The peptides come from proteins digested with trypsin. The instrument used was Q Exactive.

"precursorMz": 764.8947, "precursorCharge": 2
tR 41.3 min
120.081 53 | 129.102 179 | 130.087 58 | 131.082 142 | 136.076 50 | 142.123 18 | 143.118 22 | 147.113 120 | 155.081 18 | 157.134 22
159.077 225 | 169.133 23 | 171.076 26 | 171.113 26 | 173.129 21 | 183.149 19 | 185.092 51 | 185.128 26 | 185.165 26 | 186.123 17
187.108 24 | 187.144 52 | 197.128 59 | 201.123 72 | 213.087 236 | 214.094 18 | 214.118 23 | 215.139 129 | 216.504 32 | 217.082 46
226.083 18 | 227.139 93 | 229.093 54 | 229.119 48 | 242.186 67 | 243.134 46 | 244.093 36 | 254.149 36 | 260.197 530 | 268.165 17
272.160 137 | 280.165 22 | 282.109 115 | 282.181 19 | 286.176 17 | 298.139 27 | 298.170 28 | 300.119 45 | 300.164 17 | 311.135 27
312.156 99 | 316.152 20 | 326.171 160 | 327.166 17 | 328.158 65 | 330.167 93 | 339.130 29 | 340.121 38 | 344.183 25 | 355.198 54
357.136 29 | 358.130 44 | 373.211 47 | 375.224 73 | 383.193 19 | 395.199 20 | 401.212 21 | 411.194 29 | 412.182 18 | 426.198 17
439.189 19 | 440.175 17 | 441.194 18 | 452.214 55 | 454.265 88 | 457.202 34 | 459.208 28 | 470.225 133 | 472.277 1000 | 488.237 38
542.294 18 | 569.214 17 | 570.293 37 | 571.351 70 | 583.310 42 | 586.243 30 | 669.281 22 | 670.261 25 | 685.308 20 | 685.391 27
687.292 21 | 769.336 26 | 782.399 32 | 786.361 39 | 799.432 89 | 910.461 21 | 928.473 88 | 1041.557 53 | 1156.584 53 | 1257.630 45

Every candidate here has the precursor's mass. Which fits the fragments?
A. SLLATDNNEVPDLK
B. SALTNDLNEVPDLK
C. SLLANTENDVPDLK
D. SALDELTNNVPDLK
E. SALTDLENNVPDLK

E, sequence SALTDLENNVPDLK.

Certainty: 0.99
Fragment ions:
ion	m/z
y1-H2O	129.10
y1-NH3	130.09
a2	131.08
y1	147.11
internal AL-CO	157.13
b2	159.08
internal VP-CO	169.13
internal PD-CO	185.09
internal AL	185.13
internal NV-CO	186.12
internal LT-CO	187.14
internal VP	197.13
internal DL-CO	201.12
internal PD	213.09
internal NV	214.12
internal LT	215.14
internal TD	217.08
internal EN-H2O	226.08
internal NN	229.09
internal DL	229.12
y2-H2O	242.19
internal LE	243.13
internal EN	244.09
b3-H2O	254.15
y2	260.20
internal ALT-H2O	268.17
b3	272.16
internal ALT	286.18
internal VPD	312.16
internal PDL	326.17
internal LTD	330.17
b4-H2O	355.20
b4	373.21
y3	375.22
internal NVPD	426.20
y4-H2O	454.27
internal ENNV	457.20
internal TDLE	459.21
b5-H2O	470.23
y4	472.28
b5	488.24
y5	571.35
b6-H2O	583.31
y6	685.39
y7-NH3	782.40
y7	799.43
y8-H2O	910.46
y8	928.47
y9	1041.56
y10	1156.58
y11	1257.63